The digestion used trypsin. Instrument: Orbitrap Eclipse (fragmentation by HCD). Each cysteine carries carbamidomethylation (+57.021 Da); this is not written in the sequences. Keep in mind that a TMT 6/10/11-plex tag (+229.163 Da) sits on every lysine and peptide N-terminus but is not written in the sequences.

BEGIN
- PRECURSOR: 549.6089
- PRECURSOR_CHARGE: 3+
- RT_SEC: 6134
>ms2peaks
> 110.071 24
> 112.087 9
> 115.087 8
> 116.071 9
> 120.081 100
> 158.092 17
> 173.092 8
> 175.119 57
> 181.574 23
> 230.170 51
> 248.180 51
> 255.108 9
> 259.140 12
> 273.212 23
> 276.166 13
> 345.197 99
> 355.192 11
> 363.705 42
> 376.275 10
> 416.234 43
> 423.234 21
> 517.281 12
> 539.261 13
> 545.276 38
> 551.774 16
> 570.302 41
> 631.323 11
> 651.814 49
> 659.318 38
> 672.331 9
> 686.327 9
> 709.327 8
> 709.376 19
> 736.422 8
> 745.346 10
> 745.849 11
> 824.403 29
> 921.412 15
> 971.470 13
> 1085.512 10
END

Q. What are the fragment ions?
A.
175.12,y1 +R
276.17,y2 +T
423.23,y3 +F
570.30,y4 +F
363.71,y5++ +R
551.77,y8++ +NFD
651.81,y10++ +AE
345.20,b1 +N(+0.98)
416.23,b2 +A
545.28,b3 +E
659.32,b4 +N
921.41,b6 +FD
539.26,b7++ +R
686.33,b9++ +FF
158.09,y1-NH3
259.14,y2-NH3
709.38,y5-NH3
355.19,y5-NH3++
824.40,y6-NH3
971.47,y7-NH3
1085.51,y8-NH3
517.28,a3
631.32,a4
112.09,imm. R-NH3
120.08,imm. F
230.17,tag ion

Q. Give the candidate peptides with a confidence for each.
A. {"N(+0.98)AENFDRFFTR": "confident"}

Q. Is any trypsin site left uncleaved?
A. The chain stayed uncut after R7, which makes 1.

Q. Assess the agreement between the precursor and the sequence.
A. The m/z should be 549.6090 in theory, so the error is -0.2 ppm.